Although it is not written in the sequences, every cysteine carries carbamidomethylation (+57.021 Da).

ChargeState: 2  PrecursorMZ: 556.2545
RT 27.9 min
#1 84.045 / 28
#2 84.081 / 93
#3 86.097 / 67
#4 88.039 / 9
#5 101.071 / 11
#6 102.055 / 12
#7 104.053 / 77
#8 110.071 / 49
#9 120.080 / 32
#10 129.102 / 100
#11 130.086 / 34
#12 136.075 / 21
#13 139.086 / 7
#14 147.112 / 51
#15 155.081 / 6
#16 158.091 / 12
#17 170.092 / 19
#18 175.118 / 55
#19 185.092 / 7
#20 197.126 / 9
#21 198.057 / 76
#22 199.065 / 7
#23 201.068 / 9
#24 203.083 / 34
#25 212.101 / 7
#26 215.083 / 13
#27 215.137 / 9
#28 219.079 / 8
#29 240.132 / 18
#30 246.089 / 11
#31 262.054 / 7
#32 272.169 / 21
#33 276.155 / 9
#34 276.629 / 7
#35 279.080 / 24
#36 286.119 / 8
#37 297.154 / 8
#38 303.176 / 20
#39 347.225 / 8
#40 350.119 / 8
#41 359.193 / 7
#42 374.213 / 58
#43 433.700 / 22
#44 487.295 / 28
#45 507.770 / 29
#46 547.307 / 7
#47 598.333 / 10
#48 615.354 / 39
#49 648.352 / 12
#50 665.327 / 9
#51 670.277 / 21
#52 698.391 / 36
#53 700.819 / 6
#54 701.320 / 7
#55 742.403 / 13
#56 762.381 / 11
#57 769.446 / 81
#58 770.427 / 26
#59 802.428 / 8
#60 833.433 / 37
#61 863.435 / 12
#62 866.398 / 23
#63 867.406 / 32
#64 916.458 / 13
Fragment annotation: 104.053 imm(M); 86.097 imm(L/I); 374.213 y4; 175.118 y1; 615.354 y6; 833.433 y8; 698.391 y7-CH4SO; 487.295 y5; 84.045 imm(Q-NH3); 279.080 b2; 303.176 y3; 215.083 b2-CH4SO; 916.458 y9-CH4SO; 158.091 y1-NH3; 762.381 y7; 101.071 imm(Q); 598.333 y6-NH3; 350.119 b3; 286.119 b3-CH4SO
Candidate: MM[+15.9949]AM[+15.9949]QIAGAR
Probability: 75%
Close rivals: M[+15.9949]MAM[+15.9949]QIAGAR (prob. 25%)
Same sequence; the site is what is uncertain.
Taxon: Mytilus edulis | Observed mass: 1110.494 Da

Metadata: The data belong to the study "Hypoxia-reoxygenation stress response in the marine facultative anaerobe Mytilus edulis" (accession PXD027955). The sample under study is from Mytilus edulis. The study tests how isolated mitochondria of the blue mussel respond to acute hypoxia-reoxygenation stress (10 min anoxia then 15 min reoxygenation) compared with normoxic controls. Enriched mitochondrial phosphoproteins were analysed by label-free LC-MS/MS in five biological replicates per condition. Recorded for this sample: material: digestive gland mitochondria; extract: phosphoprotein enrichment; treatment: hypoxia-reoxygenation (10 min anoxia, 15 min reoxygenation). The proteins underwent trypsin digestion. Mass spectrometer: Q Exactive.